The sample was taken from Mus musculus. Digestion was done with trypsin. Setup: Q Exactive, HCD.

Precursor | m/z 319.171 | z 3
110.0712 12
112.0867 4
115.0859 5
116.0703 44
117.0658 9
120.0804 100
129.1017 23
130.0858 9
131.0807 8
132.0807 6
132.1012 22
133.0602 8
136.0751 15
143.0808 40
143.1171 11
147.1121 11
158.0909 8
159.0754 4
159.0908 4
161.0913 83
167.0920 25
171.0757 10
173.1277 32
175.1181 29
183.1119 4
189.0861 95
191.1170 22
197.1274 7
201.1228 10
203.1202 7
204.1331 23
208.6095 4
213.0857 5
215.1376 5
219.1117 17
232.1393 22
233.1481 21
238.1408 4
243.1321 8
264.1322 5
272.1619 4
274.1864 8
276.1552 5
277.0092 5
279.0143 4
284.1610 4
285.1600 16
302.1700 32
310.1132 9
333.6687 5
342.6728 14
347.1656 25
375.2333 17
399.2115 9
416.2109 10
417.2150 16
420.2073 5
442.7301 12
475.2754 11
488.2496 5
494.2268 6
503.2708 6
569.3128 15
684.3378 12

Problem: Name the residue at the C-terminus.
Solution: Arginine [R].

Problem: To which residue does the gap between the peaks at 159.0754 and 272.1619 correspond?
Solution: The two peaks differ by 113.0865; this matches leucine or isoleucine (L/I), residue mass 113.0841.

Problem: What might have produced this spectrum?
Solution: ASLDH[Carbamidomethyl]TVR
Estimated probability: 0.90

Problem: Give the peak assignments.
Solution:
ion	m/z
y1	175.1181
y2	274.1864
y3	375.2333
y4	569.3128
y4^2	285.1600
y5	684.3378
y5^2	342.6728
y6^2	399.2115
y7^2	442.7301
b2	159.0754
b3	272.1619
y1-NH3	158.0909
y4-H2O^2	276.1552
y5-H2O^2	333.6687
a2	131.0807
imm(H)	110.0712
imm(R-NH3)	112.0867

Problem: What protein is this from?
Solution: Peroxisomal bifunctional enzyme (Ehhadh, Q9DBM2), residues 39 to 46.